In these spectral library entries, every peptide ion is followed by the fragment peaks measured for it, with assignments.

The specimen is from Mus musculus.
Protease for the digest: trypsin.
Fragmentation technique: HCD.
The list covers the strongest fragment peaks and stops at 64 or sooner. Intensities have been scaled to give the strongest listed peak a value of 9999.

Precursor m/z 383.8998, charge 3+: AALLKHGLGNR
84.08[4385] (imm(K-NH3))
86.10[8016] (imm(L/I))
102.06[782]
110.07[3286] (imm(H))
112.09[2531] (imm(R-NH3))
115.09[5511] (a_2+)
120.08[4412]
129.10[9999]
130.09[2104]
136.08[4202]
143.08[2931] (b_2+)
143.12[715]
147.11[3141]
157.11[953] (y_1-H2O+)
157.13[1688]
158.09[1174] (y_1-NH3+)
159.14[904]
173.13[2325]
175.12[5352] (y_1+)
181.10[1238]
185.13[1145]
197.13[1428]
199.11[1871]
199.18[1896]
209.16[668]
211.14[743]
219.15[1178]
226.16[787]
227.10[2352]
231.12[1317]
242.19[1039]
244.13[1287]
244.16[2127]
246.16[788]
263.17[1914]
269.12[1381]
286.21[952]
287.13[776]
313.16[894]
314.15[1302]
327.18[4948] (y_6++)
336.54[1175] (y_9+++)
341.18[889]
346.18[1608] (y_3+)
355.21[1288]
365.19[929] (internal HGLG)
366.17[951]
374.20[1053]
391.23[2283] (y_7++)
447.77[3200] (y_8++)
474.27[929]
495.30[1395]
504.31[1564] (y_9++)
516.29[3930] (y_5+)
520.23[1930]
523.30[1896]
524.24[1057]
539.83[1275] (y_10++)
540.32[776]
627.34[956]
637.30[1260]
653.35[4498] (y_6+)
667.30[1044]
781.44[825] (y_7+)
Confidence: 99%

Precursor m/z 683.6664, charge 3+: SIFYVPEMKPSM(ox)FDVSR
147.11[1209]
157.13[915]
173.13[8207] (a_2+)
175.12[2634] (y_1+)
185.13[898]
187.14[6347]
197.13[990]
199.11[1299]
201.12[4716] (b_2+)
211.14[882]
215.14[5756]
225.04[824]
227.10[4431]
229.12[986]
239.09[820]
244.17[1512]
249.16[902]
260.14[2656]
283.14[4868]
303.17[966]
311.14[4646]
328.22[809]
348.19[4853] (b_3+)
355.07[2262]
358.14[2654] (internal PEM)
359.03[3515]
361.22[1708] (y_3+)
429.09[3039]
477.72[803] (y_8++)
480.89[972]
483.26[922] (a_4+)
486.24[2174] (internal PEMK)
511.25[1581] (b_4+)
541.77[868] (y_9++)
566.31[2176]
567.30[936]
607.28[1345] (y_10++)
617.28[788]
665.35[994]
674.87[798]
680.35[2176]
688.34[4016] (y_12-CH4SO++)
720.34[9999] (y_12++)
737.86[804]
752.37[876]
769.87[1609] (y_13++)
809.39[2387]
811.40[1095]
823.41[981]
890.43[5488] (y_8-CH4SO+)
893.43[1139]
924.92[918]
925.45[855]
927.45[795]
937.45[2937]
952.47[924]
954.43[7773] (y_8+)
1007.52[835]
1038.50[5488]
1082.53[1097] (y_9+)
1091.58[897]
1151.59[3342]
1375.68[934]
1439.67[1215] (y_12+)
Confidence: 99%